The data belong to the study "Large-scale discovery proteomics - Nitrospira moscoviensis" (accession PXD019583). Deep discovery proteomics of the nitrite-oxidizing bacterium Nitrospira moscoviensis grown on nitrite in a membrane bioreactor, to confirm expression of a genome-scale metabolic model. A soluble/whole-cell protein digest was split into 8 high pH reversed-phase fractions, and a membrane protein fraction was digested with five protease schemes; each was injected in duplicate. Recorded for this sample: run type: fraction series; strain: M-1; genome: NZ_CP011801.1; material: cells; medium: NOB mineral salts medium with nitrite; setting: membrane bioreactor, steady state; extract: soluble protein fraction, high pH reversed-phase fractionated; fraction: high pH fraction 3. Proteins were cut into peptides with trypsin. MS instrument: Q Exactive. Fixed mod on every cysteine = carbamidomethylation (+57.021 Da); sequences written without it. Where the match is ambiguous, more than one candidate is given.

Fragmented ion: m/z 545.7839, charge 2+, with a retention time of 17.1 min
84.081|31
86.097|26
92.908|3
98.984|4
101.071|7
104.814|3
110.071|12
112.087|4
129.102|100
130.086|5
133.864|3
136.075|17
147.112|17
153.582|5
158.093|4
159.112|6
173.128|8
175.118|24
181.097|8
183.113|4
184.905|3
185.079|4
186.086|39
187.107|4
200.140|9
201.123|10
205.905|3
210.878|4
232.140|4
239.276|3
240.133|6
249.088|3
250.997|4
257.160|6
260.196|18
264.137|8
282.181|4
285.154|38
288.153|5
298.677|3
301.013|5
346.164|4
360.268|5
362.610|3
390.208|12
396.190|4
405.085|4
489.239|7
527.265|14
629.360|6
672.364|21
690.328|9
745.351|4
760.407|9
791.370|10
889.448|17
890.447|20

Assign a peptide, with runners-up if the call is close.
LSVTYHGGTR, probability 0.99

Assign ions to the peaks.
| m/z | ion |
|---|---|
| 86.097 | imm. L/I |
| 110.071 | imm. H |
| 112.087 | imm. R-NH3 |
| 136.075 | imm. Y |
| 158.093 | y1-NH3 |
| 173.128 | a2 |
| 175.118 | y1 |
| 183.113 | b2-H2O |
| 201.123 | b2 |
| 264.137 | y5++ |
| 282.181 | b3-H2O |
| 288.153 | int. SVT |
| 390.208 | y4 |
| 396.190 | y7++ |
| 489.239 | y9++ |
| 527.265 | y5 |
| 690.328 | y6 |
| 791.370 | y7 |
| 890.447 | y8 |

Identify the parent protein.
OsmC family protein (NITMOv2_3956, A0A0K2GHA5), residues 3 to 12.